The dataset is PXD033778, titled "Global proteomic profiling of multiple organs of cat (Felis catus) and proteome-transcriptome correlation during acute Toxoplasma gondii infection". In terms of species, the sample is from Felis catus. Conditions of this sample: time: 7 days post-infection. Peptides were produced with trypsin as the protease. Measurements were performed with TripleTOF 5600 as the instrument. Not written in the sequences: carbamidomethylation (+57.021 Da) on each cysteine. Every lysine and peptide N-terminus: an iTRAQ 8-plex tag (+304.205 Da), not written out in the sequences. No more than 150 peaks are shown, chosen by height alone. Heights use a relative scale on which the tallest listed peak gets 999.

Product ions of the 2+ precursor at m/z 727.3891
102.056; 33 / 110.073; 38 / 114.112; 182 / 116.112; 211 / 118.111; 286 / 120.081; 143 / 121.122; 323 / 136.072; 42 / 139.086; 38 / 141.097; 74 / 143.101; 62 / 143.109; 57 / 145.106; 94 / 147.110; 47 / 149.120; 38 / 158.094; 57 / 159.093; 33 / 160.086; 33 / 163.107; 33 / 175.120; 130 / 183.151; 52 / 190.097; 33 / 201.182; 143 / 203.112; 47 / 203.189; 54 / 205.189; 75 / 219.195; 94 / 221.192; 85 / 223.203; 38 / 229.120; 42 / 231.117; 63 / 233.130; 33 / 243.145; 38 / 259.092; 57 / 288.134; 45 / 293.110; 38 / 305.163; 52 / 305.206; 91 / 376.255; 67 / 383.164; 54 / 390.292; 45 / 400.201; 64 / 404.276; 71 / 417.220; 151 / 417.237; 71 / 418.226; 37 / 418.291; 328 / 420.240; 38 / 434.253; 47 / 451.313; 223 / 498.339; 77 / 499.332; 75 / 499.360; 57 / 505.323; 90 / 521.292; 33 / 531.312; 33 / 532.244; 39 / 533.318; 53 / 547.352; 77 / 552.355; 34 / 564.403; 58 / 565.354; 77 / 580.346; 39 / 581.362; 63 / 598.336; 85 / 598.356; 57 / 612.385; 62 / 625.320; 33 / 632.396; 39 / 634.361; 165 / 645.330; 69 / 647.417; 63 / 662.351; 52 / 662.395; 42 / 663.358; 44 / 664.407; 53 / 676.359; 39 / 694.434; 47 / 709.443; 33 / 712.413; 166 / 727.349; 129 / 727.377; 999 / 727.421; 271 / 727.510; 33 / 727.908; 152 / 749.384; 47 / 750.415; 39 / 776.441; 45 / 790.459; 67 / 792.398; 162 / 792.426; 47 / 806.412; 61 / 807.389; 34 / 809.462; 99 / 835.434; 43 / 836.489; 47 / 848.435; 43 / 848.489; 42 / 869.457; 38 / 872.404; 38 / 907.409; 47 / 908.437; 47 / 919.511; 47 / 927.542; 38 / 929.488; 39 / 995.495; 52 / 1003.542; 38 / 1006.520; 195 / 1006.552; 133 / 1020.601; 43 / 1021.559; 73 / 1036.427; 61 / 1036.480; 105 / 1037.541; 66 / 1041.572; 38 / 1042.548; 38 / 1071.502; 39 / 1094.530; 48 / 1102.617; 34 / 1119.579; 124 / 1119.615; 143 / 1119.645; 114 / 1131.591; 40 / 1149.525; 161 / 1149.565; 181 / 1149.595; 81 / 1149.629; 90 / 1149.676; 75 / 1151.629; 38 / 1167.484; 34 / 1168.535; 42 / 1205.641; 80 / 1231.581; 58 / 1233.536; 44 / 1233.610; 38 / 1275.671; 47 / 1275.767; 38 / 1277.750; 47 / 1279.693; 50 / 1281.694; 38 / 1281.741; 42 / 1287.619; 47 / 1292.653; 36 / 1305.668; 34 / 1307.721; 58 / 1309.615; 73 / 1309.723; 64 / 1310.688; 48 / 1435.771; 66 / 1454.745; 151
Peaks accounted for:
175.120 y1 +R
417.220 y3 +NQ
532.244 y4 +D
645.330 y5 +L
792.398 y6 +F
907.409 y7 +D
1036.480 y8 +E
418.291 b1 +L
1037.541 b6
158.094 y1-NH3
400.201 y3-NH3
634.361 a3
727.377 precursor 2+
102.056 E immonium
114.112 reporter
116.112 reporter
118.111 reporter
121.122 reporter
418.226 y3 M+1
Plausible peptides:
1. LEDFLDNQR	99%
Error: +8.3 ppm
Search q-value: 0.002
Protein match: protein kinase C (PKN2, A0ABI7YXM7)
Protein positions: 450-458